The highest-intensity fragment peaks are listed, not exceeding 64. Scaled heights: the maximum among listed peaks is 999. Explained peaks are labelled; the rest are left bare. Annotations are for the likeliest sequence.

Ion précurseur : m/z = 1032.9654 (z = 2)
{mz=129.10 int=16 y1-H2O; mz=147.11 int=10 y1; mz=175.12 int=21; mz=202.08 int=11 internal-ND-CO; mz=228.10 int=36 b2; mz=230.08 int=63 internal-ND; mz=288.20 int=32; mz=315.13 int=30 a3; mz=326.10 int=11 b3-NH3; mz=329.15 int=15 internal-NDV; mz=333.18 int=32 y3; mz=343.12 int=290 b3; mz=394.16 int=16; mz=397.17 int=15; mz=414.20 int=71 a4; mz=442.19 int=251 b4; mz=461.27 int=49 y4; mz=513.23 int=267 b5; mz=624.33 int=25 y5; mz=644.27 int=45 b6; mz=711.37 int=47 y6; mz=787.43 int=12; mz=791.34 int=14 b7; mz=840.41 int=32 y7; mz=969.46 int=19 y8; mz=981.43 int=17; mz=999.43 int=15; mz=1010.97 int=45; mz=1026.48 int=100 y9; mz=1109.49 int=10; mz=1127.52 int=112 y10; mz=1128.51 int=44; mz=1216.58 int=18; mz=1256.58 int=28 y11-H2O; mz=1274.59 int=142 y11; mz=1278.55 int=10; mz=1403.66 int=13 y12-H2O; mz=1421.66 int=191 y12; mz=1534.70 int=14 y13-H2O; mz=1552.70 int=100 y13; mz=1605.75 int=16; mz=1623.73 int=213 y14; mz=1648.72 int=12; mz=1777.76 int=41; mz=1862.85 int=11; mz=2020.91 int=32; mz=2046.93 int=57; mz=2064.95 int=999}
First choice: [+42.0106]-ANDVAMFFTGEESYKGEK
Est. probability: 99%
PTMs: acetylation on the N-terminus
Precursor error: +0.8 ppm
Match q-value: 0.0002
Taxon: Trichoplusia ni
Measured neutral mass: 2063.916 Da

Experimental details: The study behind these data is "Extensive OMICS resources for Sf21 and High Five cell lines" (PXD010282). Organisms in this study: Spodoptera frugiperda and Trichoplusia ni. Conditions of this sample: strain: High Five; material: cells; extract: tryptic peptides, high pH reversed-phase prefractionated; method: MaxQuant Andromeda peak list, HCD FTMS. Proteolysis was carried out with trypsin. Note that fragments of known charge are reported as if singly charged.